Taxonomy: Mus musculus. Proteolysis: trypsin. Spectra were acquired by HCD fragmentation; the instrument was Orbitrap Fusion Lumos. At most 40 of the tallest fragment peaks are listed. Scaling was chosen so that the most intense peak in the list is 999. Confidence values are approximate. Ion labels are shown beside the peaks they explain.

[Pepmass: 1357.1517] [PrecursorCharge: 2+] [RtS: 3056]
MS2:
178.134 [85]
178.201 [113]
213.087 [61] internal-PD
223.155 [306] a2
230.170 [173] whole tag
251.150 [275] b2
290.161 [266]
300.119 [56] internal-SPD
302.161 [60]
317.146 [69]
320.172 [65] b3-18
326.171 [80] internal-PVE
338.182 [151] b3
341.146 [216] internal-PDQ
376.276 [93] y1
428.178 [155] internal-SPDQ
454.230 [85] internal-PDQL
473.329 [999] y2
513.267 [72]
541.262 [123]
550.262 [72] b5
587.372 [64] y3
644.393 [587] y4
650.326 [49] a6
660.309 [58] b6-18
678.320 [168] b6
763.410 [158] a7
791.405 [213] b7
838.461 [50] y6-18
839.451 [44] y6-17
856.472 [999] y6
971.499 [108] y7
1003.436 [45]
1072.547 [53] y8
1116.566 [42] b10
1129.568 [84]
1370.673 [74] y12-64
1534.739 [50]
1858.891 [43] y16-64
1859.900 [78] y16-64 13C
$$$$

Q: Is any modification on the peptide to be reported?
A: Yep: oxidation on M15 and a TMT 6/10/11-plex tag on K23.

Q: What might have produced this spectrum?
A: HISPDQLPVEYGGTM(+15.99)TDPDGNPK(+229.16)
Posterior probability: 0.99
Could also be: -

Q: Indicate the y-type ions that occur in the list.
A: y1, y2, y3, y4, y6, y7 and y8.

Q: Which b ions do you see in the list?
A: b2, b3, b5, b6, b7 and b10.